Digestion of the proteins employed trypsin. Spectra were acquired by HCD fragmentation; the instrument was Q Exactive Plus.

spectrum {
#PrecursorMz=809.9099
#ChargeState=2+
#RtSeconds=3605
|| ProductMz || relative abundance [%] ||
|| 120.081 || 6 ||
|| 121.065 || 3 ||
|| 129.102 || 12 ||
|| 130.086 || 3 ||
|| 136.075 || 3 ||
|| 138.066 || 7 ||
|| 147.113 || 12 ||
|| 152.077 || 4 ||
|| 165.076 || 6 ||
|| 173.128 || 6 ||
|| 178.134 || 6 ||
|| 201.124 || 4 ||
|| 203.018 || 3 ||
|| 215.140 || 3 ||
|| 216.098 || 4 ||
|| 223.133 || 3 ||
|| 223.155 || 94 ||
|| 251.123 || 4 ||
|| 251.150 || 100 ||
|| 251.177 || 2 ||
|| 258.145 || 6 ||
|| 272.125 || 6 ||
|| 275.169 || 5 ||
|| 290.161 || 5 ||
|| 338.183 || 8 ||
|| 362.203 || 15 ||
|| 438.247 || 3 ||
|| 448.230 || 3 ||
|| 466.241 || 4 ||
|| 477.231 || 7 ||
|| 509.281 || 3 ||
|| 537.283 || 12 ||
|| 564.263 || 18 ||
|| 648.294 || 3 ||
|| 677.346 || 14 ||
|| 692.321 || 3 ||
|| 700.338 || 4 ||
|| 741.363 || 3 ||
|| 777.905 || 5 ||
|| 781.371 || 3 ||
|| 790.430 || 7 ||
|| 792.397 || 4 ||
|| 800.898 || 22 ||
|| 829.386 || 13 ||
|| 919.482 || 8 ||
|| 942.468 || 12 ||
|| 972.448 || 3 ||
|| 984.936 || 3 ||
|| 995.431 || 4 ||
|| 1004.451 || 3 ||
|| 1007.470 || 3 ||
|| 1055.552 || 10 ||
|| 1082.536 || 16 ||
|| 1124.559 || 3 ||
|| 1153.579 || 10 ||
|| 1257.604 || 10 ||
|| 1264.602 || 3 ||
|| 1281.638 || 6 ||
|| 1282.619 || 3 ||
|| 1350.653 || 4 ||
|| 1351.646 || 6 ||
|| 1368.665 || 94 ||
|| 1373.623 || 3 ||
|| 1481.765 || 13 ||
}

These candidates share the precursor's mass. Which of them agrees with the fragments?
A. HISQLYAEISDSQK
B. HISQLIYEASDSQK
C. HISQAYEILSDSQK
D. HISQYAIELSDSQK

C (HISQAYEILSDSQK).

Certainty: 0.99
Peak identities: 129.102: y1-H2O, 130.086: y1-NH3, 136.075: Y immonium, 147.113: y1, 173.128: int. IS-CO, 201.124: int. IS, 216.098: int. SQ, 223.155: a2, 251.150: b2, 258.145: y2-NH3, 275.169: y2, 338.183: b3, 362.203: y3, 438.247: a4, 448.230: b4-H2O, 466.241: b4, 477.231: y4, 509.281: a5, 537.283: b5, 564.263: y5, 677.346: y6, 700.338: b6, 790.430: y7, 800.898: parent-H2O++, 829.386: b7, 919.482: y8, 942.468: b8, 1055.552: b9, 1082.536: y9, 1153.579: y10, 1257.604: b11, 1264.602: y11-NH3, 1281.638: y11, 1350.653: y12-H2O, 1351.646: y12-NH3, 1368.665: y12